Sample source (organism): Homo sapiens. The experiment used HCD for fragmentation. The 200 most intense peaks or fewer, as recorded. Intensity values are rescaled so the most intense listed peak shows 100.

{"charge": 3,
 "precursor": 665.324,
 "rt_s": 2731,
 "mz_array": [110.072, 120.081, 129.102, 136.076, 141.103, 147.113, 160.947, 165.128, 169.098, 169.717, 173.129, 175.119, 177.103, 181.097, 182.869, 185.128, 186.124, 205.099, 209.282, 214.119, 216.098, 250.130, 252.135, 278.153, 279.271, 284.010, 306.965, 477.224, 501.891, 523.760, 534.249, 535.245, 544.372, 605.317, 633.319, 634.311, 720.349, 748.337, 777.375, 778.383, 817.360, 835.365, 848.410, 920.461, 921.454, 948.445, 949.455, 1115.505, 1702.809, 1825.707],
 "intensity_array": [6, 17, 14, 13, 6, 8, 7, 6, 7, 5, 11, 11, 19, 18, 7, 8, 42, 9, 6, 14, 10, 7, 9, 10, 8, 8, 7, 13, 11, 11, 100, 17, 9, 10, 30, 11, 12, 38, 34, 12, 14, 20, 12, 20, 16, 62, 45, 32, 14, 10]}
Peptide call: RGFGQSN(+0.98)SLPTAGSVGGGMGR
How sure: 80%
Also possible: RGFGQ(+0.98)SNSLPTAGSVGGGMGR (20%)
Measured neutral mass: 1992.950 Da
Annotation (first sequence):
* 534.249 = y(6)
* 948.445 = b(9)
* 949.455 = b(9) 13C
* 748.337 = b(7)
* 777.375 = y(9)
* 633.319 = b(6)
* 835.365 = b(8)
* 920.461 = a(9)
* 177.103 = GF-CO internal
* 120.081 = imm. F
* 214.119 = VGG internal
* 817.360 = b(8)-H2O
* 477.224 = y(5)
* 720.349 = y(8)
* 778.383 = y(9) 13C
* 848.410 = y(10)
* 175.119 = y(1)
* 523.760 = y(12)²⁺
* 216.098 = QS internal
* 605.317 = a(6)
* 205.099 = GF internal